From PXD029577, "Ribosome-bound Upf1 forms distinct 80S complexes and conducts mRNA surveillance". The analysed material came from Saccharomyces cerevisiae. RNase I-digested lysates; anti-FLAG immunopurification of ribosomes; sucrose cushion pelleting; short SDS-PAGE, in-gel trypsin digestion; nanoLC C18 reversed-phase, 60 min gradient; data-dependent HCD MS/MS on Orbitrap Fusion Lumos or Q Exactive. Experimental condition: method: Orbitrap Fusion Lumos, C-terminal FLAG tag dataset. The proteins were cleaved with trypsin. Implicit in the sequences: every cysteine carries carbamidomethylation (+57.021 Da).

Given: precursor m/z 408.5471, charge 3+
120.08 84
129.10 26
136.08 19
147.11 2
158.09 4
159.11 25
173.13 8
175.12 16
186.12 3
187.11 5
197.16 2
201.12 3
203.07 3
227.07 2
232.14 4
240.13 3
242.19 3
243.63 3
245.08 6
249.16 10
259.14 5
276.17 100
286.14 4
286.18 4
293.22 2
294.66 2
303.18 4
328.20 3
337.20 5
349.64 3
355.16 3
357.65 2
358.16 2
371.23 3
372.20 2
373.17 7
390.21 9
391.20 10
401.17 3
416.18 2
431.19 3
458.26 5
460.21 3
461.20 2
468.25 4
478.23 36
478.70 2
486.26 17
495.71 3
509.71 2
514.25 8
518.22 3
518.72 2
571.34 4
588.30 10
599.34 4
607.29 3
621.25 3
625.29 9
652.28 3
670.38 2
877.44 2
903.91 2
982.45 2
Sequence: IKEDLFSDTR
Conf.: 0.99
Alternative assignments: none in contention
Mods: none; Molecular formula: C53H86N14O19; Mass error: +0.1 ppm; Matched intensity: 63%; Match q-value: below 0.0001; Measured neutral mass: 1222.619 Da; Order not fixed by the main ion series: I1-K2
Explained peaks:
- y1, 175.12
- y2, 276.17
- y3, 391.20
- y4, 478.23
- y5, 625.29
- y8, 982.45
- b2, 242.19
- b3, 371.23
- b4, 486.26
- b4++, 243.63
- b5, 599.34
- y1-NH3, 158.09
- y2-NH3, 259.14
- y4-H2O, 460.21
- y4-NH3, 461.20
- y5-H2O, 607.29
- b4-H2O, 468.25
- a4, 458.26
- a5, 571.34
- int SD, 203.07
- int ED-H2O, 227.07
- int ED, 245.08
- int KED-H2O, 355.16
- int EDL, 358.16
- int KED, 373.17
- F immonium, 120.08